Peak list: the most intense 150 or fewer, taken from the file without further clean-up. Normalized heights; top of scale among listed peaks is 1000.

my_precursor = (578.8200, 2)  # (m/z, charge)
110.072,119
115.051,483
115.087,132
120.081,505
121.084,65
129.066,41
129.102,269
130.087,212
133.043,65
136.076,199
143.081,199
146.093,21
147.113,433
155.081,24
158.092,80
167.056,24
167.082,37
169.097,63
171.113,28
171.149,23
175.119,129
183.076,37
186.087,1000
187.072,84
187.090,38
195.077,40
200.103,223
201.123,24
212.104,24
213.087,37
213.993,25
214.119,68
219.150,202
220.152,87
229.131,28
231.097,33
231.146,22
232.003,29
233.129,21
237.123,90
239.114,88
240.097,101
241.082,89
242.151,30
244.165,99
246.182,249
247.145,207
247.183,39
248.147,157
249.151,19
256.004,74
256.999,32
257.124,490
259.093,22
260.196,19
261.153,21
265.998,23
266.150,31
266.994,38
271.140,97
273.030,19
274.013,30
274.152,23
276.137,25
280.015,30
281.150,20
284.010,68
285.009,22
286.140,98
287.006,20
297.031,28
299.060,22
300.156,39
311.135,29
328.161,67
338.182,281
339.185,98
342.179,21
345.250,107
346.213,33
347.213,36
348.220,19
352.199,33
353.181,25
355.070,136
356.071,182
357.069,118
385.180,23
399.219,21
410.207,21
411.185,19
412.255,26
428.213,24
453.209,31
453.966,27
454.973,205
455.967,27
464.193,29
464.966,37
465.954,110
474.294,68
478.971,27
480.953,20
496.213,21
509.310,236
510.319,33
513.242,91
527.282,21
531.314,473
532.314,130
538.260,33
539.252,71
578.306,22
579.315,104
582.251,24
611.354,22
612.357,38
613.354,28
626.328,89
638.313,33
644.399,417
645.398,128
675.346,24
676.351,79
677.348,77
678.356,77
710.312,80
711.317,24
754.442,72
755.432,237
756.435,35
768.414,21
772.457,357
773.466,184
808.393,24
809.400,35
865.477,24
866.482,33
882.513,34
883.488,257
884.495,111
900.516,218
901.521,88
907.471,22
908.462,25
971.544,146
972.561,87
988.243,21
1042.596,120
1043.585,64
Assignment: (carb)-AAAQQLGEVVK (very strong)
Modified residues: carbamylation on the N-terminus; Bonds covered: 10 of 10; Source protein: TATA-binding protein-associated factor 172 (BTAF1, O14981); Species: Homo sapiens; Observed mass: 1155.625 Da
Peak assignments: 115.051: b1, 115.087: internal AA-28, 129.102: y1-18, 130.087: y1-17, 143.081: internal AA, 147.113: y1, 158.092: a2, 171.113: internal LG, 186.087: b2, 187.072: internal GE, 187.090: b2 iso1, 200.103: internal AQ, 229.131: a3, 239.114: b3-18, 242.151: internal QL, 246.182: y2, 247.183: y2 iso1, 257.124: b3, 271.140: internal AAQ, 286.140: internal GEV, 300.156: internal LGE, 328.161: internal AQQ, 345.250: y3, 385.180: b4, 428.213: internal QLGE, 474.294: y4, 496.213: b5-17, 513.242: b5, 531.314: y5, 532.314: y5 iso1, 626.328: b6, 644.399: y6, 645.398: y6 iso1, 754.442: y7-18, 755.432: y7-17, 756.435: y7-17 iso1, 772.457: y7, 773.466: y7 iso1, 882.513: y8-18, 883.488: y8-17, 884.495: y8-17 iso1, 900.516: y8, 901.521: y8 iso1, 1042.596: y10

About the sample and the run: Origin (species): Homo sapiens. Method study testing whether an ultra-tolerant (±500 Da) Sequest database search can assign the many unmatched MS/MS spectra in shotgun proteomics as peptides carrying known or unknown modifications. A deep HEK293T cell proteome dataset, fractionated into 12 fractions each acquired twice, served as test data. enzyme=trypsin. Spectra were acquired by HCD fragmentation.